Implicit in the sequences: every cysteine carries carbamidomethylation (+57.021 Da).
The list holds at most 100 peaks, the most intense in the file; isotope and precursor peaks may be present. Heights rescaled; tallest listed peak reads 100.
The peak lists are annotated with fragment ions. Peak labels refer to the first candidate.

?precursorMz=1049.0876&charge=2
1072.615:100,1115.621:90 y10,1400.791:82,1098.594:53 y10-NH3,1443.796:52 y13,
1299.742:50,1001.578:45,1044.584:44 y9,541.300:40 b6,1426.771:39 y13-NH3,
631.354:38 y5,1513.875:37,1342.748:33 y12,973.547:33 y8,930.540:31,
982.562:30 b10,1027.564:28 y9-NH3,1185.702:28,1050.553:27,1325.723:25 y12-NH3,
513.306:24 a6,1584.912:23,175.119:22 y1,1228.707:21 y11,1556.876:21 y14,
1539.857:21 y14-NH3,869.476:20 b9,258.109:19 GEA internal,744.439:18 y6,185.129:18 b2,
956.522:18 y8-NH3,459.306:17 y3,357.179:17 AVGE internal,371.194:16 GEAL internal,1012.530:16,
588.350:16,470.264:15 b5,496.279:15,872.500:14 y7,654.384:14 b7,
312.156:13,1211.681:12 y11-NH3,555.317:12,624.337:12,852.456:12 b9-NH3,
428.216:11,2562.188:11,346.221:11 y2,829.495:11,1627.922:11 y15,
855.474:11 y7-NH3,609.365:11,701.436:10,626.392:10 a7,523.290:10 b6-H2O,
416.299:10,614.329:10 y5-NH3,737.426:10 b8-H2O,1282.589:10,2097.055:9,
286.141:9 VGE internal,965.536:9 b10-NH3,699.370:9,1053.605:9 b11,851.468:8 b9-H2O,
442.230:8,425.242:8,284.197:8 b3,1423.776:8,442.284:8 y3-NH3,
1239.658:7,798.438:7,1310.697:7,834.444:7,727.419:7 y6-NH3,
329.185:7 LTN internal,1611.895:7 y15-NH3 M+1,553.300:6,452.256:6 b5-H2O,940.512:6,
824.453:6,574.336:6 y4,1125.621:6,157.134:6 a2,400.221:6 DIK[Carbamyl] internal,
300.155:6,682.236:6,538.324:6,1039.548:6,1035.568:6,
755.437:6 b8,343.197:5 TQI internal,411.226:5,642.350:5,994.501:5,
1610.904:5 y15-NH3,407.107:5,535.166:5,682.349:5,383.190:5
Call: LAVGEALTNIAATQIGDIK[Carbamyl]R
Confidence in the match: 90%
Runners-up: none close
Mods: carbamylation on K19 | Elemental formula: C90H157N27O30 | Explained intensity: 58% | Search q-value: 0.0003 | Measured neutral mass: 2096.161 Da | Residues whose order the peaks leave open: L1-A2, G4-E5

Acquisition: Organism: Enterobacter cloacae. Sample details: strain: ATCC 23355; material: cell lysate; extract: streptavidin enrichment of click-labelled proteins. Enzyme used for proteolysis: trypsin. Measured on Q Exactive Plus. Processing: isotope clusters collapsed and converted to charge 1; other peaks left as measured.